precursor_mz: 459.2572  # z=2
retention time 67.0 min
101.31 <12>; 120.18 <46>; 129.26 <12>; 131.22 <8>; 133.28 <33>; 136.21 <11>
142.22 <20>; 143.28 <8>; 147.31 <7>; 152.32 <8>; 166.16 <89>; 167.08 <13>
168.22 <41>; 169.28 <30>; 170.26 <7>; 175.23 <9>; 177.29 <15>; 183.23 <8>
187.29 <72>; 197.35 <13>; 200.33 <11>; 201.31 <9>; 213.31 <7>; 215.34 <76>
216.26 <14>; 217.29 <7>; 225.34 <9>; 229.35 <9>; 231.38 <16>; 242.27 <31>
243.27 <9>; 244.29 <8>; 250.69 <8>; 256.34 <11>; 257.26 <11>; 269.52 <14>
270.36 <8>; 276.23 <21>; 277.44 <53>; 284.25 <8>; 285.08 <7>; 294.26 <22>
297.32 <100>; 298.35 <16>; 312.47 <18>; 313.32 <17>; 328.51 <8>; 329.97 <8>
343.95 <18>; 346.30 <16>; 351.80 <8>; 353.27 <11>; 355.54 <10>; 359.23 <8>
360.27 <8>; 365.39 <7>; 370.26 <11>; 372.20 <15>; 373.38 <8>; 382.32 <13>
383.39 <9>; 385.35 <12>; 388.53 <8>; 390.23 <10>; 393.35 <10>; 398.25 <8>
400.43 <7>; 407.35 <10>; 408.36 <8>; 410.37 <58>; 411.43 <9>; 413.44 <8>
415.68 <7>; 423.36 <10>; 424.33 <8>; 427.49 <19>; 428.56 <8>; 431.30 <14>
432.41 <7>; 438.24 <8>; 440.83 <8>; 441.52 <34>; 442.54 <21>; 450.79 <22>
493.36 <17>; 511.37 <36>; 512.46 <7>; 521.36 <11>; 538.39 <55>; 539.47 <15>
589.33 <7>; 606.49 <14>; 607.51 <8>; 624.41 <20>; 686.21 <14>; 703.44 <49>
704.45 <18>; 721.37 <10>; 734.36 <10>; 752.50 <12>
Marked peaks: 120.18 -> Imm-F, 166.16 -> y1, 187.29 -> a2, 215.34 -> b2, 276.23 -> y2-H2O, 284.25 -> a3, 294.26 -> y2 or b3-H2O, 365.39 -> b4-H2O, 390.23 -> y3-NH3, 407.35 -> y3, 493.36 -> b5-H2O, 511.37 -> b5, 512.46 -> b5 13C, 589.33 -> y5-NH3, 606.49 -> y5 or b6-H2O, 624.41 -> b6, 703.44 -> y6, 704.45 -> y6 13C, 752.50 -> b7
First choice: LTPAQLQF
P(correct): 99%
Lower-ranked matches: none
Mods: none
Molecular formula: C43H68N10O12
Monoisotopic mass: 916.5018 Da
Precursor error: -2.1 ppm
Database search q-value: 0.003
Taxon: Mus musculus
Specificity: one end was not made by the enzyme

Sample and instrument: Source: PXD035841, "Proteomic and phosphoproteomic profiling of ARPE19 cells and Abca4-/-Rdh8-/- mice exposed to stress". The study covers Homo sapiens and Mus musculus. Sample details: genotype: Abca4-/-Rdh8-/- double knockout; material: retina. Proteins were digested with trypsin. The fragmentation method was HCD, and the measurements were made on Orbitrap Fusion Lumos. Fragment m/z values are accurate only to about 0.5.